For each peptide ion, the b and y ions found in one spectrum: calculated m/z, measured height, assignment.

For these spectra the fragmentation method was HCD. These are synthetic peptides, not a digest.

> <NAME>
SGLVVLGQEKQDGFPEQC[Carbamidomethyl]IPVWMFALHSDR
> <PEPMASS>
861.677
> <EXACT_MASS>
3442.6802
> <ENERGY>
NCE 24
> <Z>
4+
m/z, RA, ion
175.12, 34, y1
258.14, 264, b3
290.15, 9, y2
357.21, 320, b4
377.18, 37, y3
456.28, 224, b5
488.74, 9, y8^2
514.24, 65, y4
569.37, 148, b6
581.78, 27, y9^2
587.29, 22, y14^3
626.39, 24, b7
627.32, 27, y5
627.84, 22, b12^2
630.30, 9, y15^3
631.31, 8, y10^2
656.35, 94, b13^2
662.65, 999, y16^3
679.84, 225, y11^2
698.36, 35, y6
711.67, 39, y17^3
729.88, 65, b14^2
736.38, 49, y12^2
754.45, 28, b8
778.41, 12, b15^2
816.39, 70, y13^2
845.43, 65, y7
854.41, 20, y21^3
880.42, 62, y14^2
883.49, 32, b9
897.42, 14, y22^3
940.11, 18, y23^3
944.95, 29, y15^2
959.11, 150, y24^3
976.47, 36, y8
993.47, 496, y16^2
996.81, 90, y25^3
1029.83, 87, y26^3
1062.85, 26, y27^3
1095.52, 22, y18^2
1162.55, 34, y9
1311.69, 33, b13
1358.67, 144, y11
1458.76, 146, b14

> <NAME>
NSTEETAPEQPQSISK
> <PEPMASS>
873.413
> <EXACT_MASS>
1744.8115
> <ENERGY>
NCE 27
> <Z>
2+
m/z, RA, ion
202.08, 75, b2
234.14, 80, y2
303.13, 19, b3
347.23, 21, y3
432.17, 36, b4
434.26, 41, y4
507.27, 39, y9^2
561.22, 37, b5
659.37, 326, y6
662.26, 50, b6
733.30, 47, b7
787.43, 39, y7
916.47, 32, y8
1013.53, 999, y9
1084.56, 239, y10
1087.45, 13, b10
1185.61, 219, y11
1314.65, 128, y12
1443.70, 72, y13
1544.74, 18, y14

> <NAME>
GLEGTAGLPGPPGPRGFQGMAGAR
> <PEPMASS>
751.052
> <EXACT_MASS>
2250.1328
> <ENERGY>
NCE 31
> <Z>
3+
m/z, RA, ion
171.11, 96, b2
175.12, 118, y1
300.16, 42, b3
357.18, 27, b4
458.22, 17, b5
505.26, 13, y5
529.26, 12, b6
574.29, 16, y11^2
586.28, 12, b7
690.34, 15, y7
699.37, 25, b8
699.86, 43, y14^2
728.37, 59, y15^2
776.89, 999, y16^2
833.44, 75, y17^2
861.95, 381, y18^2
894.43, 16, y9
897.47, 267, y19^2
947.99, 81, y20^2
950.49, 25, b11
976.50, 169, y21^2
1003.50, 14, b22^2
1041.02, 60, y22^2

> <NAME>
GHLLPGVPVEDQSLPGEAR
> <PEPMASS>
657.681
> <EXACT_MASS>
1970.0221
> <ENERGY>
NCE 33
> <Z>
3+
m/z, RA, ion
175.12, 109, y1
195.09, 95, b2
246.16, 120, y2
265.14, 156, y5^2
308.17, 338, b3
321.68, 9, y6^2
337.70, 19, b7^2
386.23, 74, b8^2
421.26, 234, b4
432.22, 75, y4
518.31, 14, b5
529.27, 999, y5
575.33, 68, b6
642.36, 181, y6
649.32, 92, y12^2
665.34, 12, b13^2
674.40, 565, b7
729.39, 294, y7
857.45, 121, y8
870.52, 47, b9
972.47, 170, y9
999.56, 35, b10
1101.52, 184, y10
1200.59, 44, y11
1297.64, 20, y12

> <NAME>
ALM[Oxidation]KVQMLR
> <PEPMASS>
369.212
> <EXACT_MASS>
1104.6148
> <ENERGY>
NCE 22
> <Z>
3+
m/z, RA, ion
175.12, 28, y1
185.13, 98, b2
274.15, 6, y4^2
280.17, 3, b5^2
288.20, 24, y2
323.69, 3, y5^2
332.16, 11, b3
344.20, 2, b6^2
387.74, 82, y6^2
419.24, 64, y3
460.26, 3, b4
461.25, 999, y7^2
466.26, 4, b8^2
517.80, 203, y8^2
547.30, 102, y4
559.33, 5, b5
646.37, 113, y5
687.39, 3, b6
774.47, 35, y6

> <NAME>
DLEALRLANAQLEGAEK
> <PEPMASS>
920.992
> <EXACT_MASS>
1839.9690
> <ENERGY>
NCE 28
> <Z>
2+
m/z, RA, ion
147.11, 287, y1
229.12, 89, b2
276.16, 316, y2
347.19, 152, y3
358.16, 79, b3
404.21, 852, y4
429.20, 105, b4
498.78, 17, b9^2
533.26, 338, y5
542.28, 23, b5
598.33, 164, b11^2
646.34, 290, y6
650.35, 26, y12^2
654.87, 93, b12^2
698.38, 157, b6
706.90, 26, y13^2
719.39, 55, b13^2
742.41, 319, y14^2
747.90, 133, b14^2
774.40, 137, y7
783.42, 47, b15^2
806.94, 92, y15^2
811.47, 95, b7
845.44, 152, y8
847.94, 52, b16^2
863.48, 999, y16^2
882.50, 319, b8
959.48, 162, y9
996.55, 213, b9
1030.52, 102, y10
1067.58, 241, b10
1143.60, 98, y11
1195.64, 338, b11
1299.70, 61, y12
1308.73, 260, b12
1437.77, 480, b13
1494.79, 110, b14
1565.83, 206, b15
1694.87, 150, b16

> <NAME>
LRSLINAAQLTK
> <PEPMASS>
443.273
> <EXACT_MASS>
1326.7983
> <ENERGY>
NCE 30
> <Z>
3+
m/z, RA, ion
147.11, 320, y1
248.16, 349, y2
270.19, 24, b2
349.22, 15, b6^2
357.22, 139, b3
361.24, 257, y3
373.21, 61, y7^2
384.74, 31, b7^2
470.31, 999, b4
486.30, 126, y9^2
489.30, 237, y4
560.34, 365, y5
583.39, 388, b5
631.38, 290, y6
697.44, 258, b6
745.42, 328, y7
768.47, 77, b7

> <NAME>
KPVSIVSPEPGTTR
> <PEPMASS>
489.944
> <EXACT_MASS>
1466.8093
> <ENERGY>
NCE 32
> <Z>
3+
m/z, RA, ion
175.12, 26, y1
226.15, 15, b2
266.15, 363, y5^2
276.17, 13, y2
312.71, 5, b6^2
325.22, 35, b3
330.67, 1, y6^2
356.22, 25, b7^2
377.21, 29, y3
379.20, 55, y7^2
404.75, 17, b8^2
412.26, 37, b4
422.71, 18, y8^2
434.24, 158, y4
469.27, 3, b9^2
525.34, 167, b5
531.29, 999, y5
624.41, 156, b6
660.33, 52, y6
711.44, 248, b7
757.38, 123, y7
808.49, 2, b8
844.42, 39, y8
937.54, 50, b9
943.48, 2, y9